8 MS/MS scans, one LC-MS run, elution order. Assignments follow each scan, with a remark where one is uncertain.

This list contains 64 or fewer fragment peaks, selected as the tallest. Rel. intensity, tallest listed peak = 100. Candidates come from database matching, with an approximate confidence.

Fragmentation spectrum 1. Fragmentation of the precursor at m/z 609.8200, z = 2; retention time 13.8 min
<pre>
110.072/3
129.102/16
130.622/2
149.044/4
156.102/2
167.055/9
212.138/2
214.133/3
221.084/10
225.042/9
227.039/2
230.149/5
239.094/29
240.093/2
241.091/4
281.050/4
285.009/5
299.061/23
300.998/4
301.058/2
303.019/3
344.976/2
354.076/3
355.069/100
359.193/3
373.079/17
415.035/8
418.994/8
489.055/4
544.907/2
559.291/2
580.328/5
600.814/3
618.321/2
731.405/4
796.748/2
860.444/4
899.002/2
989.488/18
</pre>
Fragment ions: [(618.321, "y4"), (731.405, "y5"), (860.444, "y6"), (989.488, "y7"), (559.291, "y8(2+)"), (230.149, "b2"), (359.193, "b3"), (212.138, "b2-18"), (600.814, "precursor-18(2+)")]
Candidate: TKEELDK[Lactyl]QR (0.40)

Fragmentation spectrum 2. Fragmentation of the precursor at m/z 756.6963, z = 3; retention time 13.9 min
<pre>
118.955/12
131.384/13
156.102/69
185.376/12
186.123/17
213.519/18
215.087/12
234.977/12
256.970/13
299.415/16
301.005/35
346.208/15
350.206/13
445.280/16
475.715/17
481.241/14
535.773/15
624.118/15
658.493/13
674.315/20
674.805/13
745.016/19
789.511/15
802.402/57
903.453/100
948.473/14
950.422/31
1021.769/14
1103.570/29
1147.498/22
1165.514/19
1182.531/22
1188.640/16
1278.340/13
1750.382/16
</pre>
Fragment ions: [(346.208, "y3"), (445.280, "y4"), (802.402, "y8"), (903.453, "y9"), (1103.570, "y10"), (950.422, "b8"), (475.715, "b8(2+)"), (1165.514, "b10"), (1147.498, "b10-18"), (674.315, "b11-18(2+)"), (674.805, "b11-17(2+)"), (186.123, "a2")]
Candidate: NVHHGNYQNTK[Lactyl]TGGQDVAQK (0.40)

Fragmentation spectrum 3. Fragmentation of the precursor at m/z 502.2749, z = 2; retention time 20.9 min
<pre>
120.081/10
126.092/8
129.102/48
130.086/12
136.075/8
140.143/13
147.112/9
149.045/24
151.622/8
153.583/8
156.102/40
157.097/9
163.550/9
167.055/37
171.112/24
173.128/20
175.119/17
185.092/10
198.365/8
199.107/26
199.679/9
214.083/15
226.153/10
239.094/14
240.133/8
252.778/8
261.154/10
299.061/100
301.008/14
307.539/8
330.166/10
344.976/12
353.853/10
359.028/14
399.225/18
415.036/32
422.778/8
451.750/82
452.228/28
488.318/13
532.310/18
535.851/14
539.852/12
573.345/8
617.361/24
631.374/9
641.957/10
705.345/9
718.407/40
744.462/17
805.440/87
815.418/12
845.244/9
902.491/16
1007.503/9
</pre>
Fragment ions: [(175.119, "y1"), (488.318, "y3"), (617.361, "y4"), (718.407, "y5"), (805.440, "y6"), (902.491, "y7"), (451.750, "y7(2+)"), (199.107, "b2"), (171.112, "a2")]
Candidate: TPSTEK[Lactyl]LR (0.90)
Theoretical neutral mass: 1002.5346 Da
From protein: Fatty acid synthase (LOC113217410, A0A9C6XB73)
Stretches of unproven order: K6-L7

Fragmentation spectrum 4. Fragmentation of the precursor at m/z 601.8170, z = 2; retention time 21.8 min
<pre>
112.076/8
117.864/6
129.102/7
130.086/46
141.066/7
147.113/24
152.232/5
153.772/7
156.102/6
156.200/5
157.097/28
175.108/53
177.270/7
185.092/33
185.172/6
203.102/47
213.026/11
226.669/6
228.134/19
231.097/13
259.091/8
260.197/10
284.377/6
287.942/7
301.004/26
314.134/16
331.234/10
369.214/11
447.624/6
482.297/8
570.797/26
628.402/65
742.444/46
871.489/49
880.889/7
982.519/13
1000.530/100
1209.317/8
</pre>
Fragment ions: [(147.113, "y1"), (260.197, "y2"), (331.234, "y3"), (628.402, "y5"), (742.444, "y6"), (871.489, "y7"), (1000.530, "y8"), (203.102, "b2"), (129.102, "y1-18"), (130.086, "y1-17"), (982.519, "y8-18"), (185.092, "b2-18"), (314.134, "b3-18"), (175.108, "a2"), (231.097, "int(TE)"), (259.091, "int(EE)"), (369.214, "int(PK[Lactyl]A)"), (482.297, "int(PK[Lactyl]AI)")]
Candidate: TTEENPK[Lactyl]AIK (0.90)
Theoretical neutral mass: 1201.6190 Da
Stretches of unproven order: P6-K7

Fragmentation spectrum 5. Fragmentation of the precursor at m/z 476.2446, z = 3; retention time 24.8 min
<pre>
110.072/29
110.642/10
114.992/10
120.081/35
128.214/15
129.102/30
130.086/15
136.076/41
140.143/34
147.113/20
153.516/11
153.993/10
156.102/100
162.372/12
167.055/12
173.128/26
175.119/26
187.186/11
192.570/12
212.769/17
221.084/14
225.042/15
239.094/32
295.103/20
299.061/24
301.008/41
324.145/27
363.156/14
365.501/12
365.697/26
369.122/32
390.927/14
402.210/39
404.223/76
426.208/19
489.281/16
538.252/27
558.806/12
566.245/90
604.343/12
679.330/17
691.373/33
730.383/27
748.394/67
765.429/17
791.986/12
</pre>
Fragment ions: [(175.119, "y1"), (404.223, "y4"), (604.343, "y5"), (691.373, "y6"), (748.394, "y7"), (324.145, "b2"), (566.245, "b6"), (679.330, "b7"), (730.383, "y7-18"), (365.697, "y7-18(2+)"), (363.156, "b3-18"), (538.252, "a6"), (110.072, "imm H")]
Candidate: HWGGGALGSK[Lactyl]SAAR (0.75)

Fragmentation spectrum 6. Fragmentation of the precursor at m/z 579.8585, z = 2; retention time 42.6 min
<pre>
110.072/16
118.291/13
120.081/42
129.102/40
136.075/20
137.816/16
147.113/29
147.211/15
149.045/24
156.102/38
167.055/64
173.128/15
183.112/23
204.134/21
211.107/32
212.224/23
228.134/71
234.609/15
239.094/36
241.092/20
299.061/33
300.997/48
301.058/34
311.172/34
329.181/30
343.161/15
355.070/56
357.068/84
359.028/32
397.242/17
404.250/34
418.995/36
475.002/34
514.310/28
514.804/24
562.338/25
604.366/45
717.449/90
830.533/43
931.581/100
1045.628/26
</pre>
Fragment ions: [(147.113, "y1"), (204.134, "y2"), (404.250, "y4"), (604.366, "y5"), (717.449, "y6"), (830.533, "y7"), (931.581, "y8"), (1045.628, "y9"), (228.134, "b2"), (329.181, "b3"), (129.102, "y1-18"), (514.310, "y9-18(2+)"), (514.804, "y9-17(2+)"), (211.107, "b2-17"), (311.172, "b3-18")]
Candidate: LNTLLK[Lactyl]TVGK (0.90)
Theoretical neutral mass: 1157.7020 Da
From protein: Saccharopine dehydrogenase-like oxidoreductase (LOC113213949, A0A6J1T6T5)
Stretches of unproven order: T7-V8

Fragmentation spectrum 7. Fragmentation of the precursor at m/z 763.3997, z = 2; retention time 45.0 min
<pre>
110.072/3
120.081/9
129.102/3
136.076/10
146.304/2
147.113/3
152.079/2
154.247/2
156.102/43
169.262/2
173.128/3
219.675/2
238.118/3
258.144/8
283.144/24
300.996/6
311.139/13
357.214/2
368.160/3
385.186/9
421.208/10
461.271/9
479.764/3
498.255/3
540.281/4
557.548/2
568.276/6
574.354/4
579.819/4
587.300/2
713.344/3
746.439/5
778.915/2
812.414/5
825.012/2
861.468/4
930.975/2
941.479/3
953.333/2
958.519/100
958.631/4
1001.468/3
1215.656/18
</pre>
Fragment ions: [(147.113, "y1"), (461.271, "y4"), (574.354, "y5"), (746.439, "y7"), (861.468, "y8"), (958.519, "y9"), (479.764, "y9(2+)"), (579.819, "y10(2+)"), (1215.656, "y11"), (311.139, "b2"), (368.160, "b3"), (568.276, "b4"), (129.102, "y1-18"), (357.214, "y3-17"), (283.144, "a2"), (540.281, "a4"), (258.144, "int(GK[Lactyl])"), (421.208, "int(YGK[Lactyl])"), (498.255, "int(PDTAL)"), (120.081, "imm F"), (136.076, "imm Y")]
Candidate: FYGK[Lactyl]PDTALSQVK (0.90)
Theoretical neutral mass: 1524.7824 Da
From protein: ATP synthase subunit f, mitochondrial (LOC113205633, A0A9C6X6F7)
Stretches of unproven order: F1-Y2, T7-A8, S10-V12

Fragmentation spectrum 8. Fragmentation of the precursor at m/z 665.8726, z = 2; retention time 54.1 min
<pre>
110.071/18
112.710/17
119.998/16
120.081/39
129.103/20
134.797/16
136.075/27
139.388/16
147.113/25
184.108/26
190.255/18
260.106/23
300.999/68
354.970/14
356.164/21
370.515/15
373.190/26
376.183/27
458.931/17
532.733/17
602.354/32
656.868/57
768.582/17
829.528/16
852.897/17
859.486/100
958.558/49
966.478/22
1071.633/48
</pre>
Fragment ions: [(147.113, "y1"), (376.183, "y3"), (602.354, "y5"), (859.486, "y7"), (958.558, "y8"), (1071.633, "y9"), (260.106, "b2"), (373.190, "b3"), (129.103, "y1-18"), (356.164, "b3-17"), (656.868, "precursor-18(2+)")]
Candidate: QMLVGK[Lactyl]LLNDK (0.90)
Theoretical neutral mass: 1329.7326 Da
Stretches of unproven order: Q1-M2, G5-K6, N9-D10

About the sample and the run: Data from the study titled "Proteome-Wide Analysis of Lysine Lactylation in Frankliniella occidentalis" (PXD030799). Origin (species): Frankliniella sp. BIOUG14947-G11. Survey of lysine lactylation across the proteome of the western flower thrips, a vector of plant viruses. Whole thrips proteins were digested and lactylated peptides were enriched with an anti-lactyllysine antibody; there are no experimental groups. Sample details: material: whole insect; extract: anti-lactyllysine immunoaffinity enrichment. Digestion protease: trypsin. The measurements used Q Exactive HF as the mass spectrometer and HCD for fragmentation.